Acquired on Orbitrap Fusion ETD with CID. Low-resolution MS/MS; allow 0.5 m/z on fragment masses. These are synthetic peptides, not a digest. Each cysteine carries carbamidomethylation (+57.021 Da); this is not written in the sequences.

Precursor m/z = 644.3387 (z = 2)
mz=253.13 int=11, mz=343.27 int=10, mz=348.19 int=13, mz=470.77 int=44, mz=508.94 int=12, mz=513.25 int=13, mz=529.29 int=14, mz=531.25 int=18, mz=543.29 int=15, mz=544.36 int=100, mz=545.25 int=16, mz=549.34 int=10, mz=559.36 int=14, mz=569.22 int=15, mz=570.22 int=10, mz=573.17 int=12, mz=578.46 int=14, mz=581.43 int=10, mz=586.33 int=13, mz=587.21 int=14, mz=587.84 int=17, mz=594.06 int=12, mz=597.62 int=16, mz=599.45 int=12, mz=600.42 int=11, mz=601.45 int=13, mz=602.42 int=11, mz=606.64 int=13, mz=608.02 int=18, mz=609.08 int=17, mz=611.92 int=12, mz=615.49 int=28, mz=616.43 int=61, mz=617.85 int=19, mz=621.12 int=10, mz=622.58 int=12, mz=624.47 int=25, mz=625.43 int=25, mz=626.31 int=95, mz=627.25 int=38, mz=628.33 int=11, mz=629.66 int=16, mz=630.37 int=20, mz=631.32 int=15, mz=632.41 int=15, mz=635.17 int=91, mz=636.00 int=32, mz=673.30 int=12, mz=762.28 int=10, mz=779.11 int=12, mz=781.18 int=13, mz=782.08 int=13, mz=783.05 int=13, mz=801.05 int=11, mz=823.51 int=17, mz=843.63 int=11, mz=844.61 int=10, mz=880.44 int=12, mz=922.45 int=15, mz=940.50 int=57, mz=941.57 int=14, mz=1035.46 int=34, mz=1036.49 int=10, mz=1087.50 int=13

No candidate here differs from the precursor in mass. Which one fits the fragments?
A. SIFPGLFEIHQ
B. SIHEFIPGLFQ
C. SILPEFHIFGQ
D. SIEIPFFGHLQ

A fits best. Matched fragment ions of the b and y series: 10 for A, 3 for B, 5 for C and 4 for D.

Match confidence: very strong
Matched peaks: 348.19: b3, 470.77: y8^2+, 544.36: y9^2+, 615.49: b6, 635.17: p-H2O^2+, 673.30: y5, 762.28: b7, 843.63: y7, 922.45: y8-H2O, 940.50: y8, 941.57: y8 iso1, 1087.50: y9